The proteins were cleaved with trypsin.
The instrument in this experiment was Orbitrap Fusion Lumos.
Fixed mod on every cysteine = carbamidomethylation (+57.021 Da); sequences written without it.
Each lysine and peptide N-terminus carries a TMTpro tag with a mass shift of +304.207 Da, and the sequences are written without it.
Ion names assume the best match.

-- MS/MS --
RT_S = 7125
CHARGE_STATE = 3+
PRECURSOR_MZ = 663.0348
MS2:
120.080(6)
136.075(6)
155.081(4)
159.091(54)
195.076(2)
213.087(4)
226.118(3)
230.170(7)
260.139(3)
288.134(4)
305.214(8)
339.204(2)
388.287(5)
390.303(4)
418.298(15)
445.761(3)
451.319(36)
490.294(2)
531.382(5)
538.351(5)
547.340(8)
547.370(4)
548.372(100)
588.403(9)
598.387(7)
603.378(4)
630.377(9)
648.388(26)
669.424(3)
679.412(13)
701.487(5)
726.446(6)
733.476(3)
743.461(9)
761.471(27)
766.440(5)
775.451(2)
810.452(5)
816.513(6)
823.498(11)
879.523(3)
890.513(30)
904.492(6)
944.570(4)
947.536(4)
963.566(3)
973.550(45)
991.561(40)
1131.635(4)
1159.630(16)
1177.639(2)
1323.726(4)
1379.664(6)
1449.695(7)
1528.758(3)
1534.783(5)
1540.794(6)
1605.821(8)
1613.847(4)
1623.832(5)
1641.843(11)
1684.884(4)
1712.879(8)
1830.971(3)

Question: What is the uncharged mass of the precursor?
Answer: 1986.083 Da, the result of (m/z minus 1.00728) times 3.

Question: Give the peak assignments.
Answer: 451.32 is y1, 548.37 is y2, 679.41 is y3, 810.45 is y4, 418.30 is b1, 547.34 is b2, 648.39 is b3, 761.47 is b4, 890.51 is b5, 991.56 is b6, 1177.64 is b7, 630.38 is b3-H2O, 743.46 is b4-H2O, 973.55 is b6-H2O, 1159.63 is b7-H2O, 390.30 is a1, 733.48 is a4, 963.57 is a6, 260.14 is TW-CO internal, 288.13 is TW internal, 159.09 is immonium W, 305.21 is intact tag

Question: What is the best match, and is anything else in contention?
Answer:
#1 LETLETWMMPK (0.99)

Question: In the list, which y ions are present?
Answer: y1, y2, y3 and y4.

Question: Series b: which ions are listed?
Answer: b1, b2, b3, b4, b5, b6 and b7.

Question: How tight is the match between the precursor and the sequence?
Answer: Expected m/z 663.0345; deviation +0.5 ppm.

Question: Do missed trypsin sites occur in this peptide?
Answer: Missed sites: 0.